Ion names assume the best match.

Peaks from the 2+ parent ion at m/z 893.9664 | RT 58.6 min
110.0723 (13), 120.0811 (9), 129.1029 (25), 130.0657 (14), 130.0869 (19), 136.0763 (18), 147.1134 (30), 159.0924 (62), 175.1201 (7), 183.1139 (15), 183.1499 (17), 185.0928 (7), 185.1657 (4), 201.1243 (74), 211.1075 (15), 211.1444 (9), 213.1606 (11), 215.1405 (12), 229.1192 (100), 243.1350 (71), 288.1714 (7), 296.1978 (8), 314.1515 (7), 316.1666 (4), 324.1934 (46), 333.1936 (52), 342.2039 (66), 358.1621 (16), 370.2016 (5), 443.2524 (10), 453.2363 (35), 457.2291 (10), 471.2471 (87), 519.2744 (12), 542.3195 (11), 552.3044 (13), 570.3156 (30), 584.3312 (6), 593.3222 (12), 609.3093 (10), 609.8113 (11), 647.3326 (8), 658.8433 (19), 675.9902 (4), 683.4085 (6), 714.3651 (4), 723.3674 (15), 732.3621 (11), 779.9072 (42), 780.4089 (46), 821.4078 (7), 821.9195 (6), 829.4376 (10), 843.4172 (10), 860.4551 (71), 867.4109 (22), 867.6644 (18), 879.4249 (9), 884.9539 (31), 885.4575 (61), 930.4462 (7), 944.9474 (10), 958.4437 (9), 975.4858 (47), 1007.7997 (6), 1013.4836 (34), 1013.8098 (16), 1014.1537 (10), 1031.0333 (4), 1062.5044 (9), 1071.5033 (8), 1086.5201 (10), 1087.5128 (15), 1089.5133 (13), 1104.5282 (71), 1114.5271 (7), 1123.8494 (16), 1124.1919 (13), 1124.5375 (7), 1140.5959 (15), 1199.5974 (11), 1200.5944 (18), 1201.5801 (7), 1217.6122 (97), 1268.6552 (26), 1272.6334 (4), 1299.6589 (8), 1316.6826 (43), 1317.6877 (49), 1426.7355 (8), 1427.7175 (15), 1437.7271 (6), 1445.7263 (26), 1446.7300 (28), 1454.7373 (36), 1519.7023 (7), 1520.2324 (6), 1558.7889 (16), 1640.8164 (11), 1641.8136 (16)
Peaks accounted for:
| m/z | ion |
|---|---|
| 147.1134 | y1 +K |
| 333.1936 | y2 +W |
| 519.2744 | y3 +W |
| 647.3326 | y4 +Q |
| 860.4551 | y6 +GR |
| 975.4858 | y7 +D |
| 1104.5282 | y8 +E |
| 1217.6122 | y9 +L |
| 609.3093 | y9^2+ |
| 1316.6826 | y10 +V |
| 658.8433 | y10^2+ |
| 1445.7263 | y11 +E |
| 723.3674 | y11^2+ |
| 779.9072 | y12^2+ +L |
| 829.4376 | y13^2+ +V |
| 229.1192 | b2 +EV |
| 342.2039 | b3 +L |
| 471.2471 | b4 +E |
| 570.3156 | b5 +V |
| 1140.5959 | b10 |
| 1268.6552 | b11 +Q |
| 1454.7373 | b12 +W |
| 1640.8164 | b13 +W |
| 129.1029 | y1-H2O |
| 130.0869 | y1-NH3 |
| 316.1666 | y2-NH3 |
| 1086.5201 | y8-H2O |
| 1199.5974 | y9-H2O |
| 1200.5944 | y9-NH3 |
| 1299.6589 | y10-NH3 |
| 1427.7175 | y11-H2O |
| 714.3651 | y11-H2O^2+ |
| 211.1075 | b2-H2O |
| 324.1934 | b3-H2O |
| 453.2363 | b4-H2O |
| 552.3044 | b5-H2O |
| 201.1243 | a2 |
| 443.2524 | a4 |
| 542.3195 | a5 |
| 1426.7355 | a12 |
| 884.9539 | precursor-H2O^2+ |
| 885.4575 | precursor-NH3^2+ |
| 185.1657 | VL-CO internal |
| 213.1606 | VL internal |
| 215.1405 | LE-CO internal |
| 243.1350 | LE internal |
| 358.1621 | LED internal |
| 457.2291 | VLED internal |
| 159.0924 | imm W |
| 609.8113 | y9^2+ M+1 |
| 780.4089 | y12^2+ M+1 |
| 1317.6877 | y10 M+1 |
| 1446.7300 | y11 M+1 |
| 1641.8136 | b13 M+1 |
Ranked matches:
* EVLEVLEDGRQWWK: very strong, 99%
Elemental formula: C82H123N21O24
Error: +7.4 ppm
Matched intensity: 78%
Source protein: Epidermal growth factor receptor kinase substrate 8-like protein 2 (EPS8L2, Q9H6S3)
Position in protein: 517-530
Precursor neutral mass: 1785.918 Da

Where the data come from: This one is from Homo sapiens. Fragmentation was done with HCD.